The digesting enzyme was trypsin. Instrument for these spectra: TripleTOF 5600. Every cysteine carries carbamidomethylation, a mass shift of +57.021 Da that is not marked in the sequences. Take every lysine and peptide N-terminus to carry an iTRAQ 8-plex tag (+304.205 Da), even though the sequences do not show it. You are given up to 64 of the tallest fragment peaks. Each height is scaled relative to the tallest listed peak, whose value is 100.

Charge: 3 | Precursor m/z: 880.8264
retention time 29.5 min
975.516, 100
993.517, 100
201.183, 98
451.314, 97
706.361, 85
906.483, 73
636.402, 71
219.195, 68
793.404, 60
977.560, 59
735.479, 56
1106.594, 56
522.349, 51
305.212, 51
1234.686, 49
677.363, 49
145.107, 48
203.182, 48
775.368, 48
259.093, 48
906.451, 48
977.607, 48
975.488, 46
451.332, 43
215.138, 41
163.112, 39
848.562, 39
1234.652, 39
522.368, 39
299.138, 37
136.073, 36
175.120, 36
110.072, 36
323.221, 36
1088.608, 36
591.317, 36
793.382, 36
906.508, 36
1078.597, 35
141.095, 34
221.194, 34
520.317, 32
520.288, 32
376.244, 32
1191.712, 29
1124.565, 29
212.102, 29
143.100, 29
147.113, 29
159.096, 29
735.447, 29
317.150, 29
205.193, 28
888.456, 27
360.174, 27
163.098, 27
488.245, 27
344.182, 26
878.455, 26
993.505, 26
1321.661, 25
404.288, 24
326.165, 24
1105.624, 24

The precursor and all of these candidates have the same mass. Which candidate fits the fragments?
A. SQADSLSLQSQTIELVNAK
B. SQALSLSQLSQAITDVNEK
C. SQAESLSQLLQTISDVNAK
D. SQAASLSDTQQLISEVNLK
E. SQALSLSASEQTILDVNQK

Best fit: A
Ion types: b and y; matched: 13 for A, 1 for B, 4 for C, 1 for D and 1 for E.

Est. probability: 99%
Interpreted peaks: 975.516 -> b7-H2O+ | 993.517 -> b7+ | 451.314 -> y1+ | 706.361 -> b4+ | 906.483 -> b6+ | 636.402 -> y3+ | 793.404 -> b5+ | 735.479 -> y4+ | 1106.594 -> b8+ | 522.349 -> y2+ | 305.212 -> tag ion | 977.607 -> y6+ | 848.562 -> y5+ | 1234.652 -> b9+ | 1088.608 -> b8-H2O+ | 1078.597 -> a8+ | 1191.712 -> y8+ | 888.456 -> b6-H2O+ | 344.182 -> internal TIE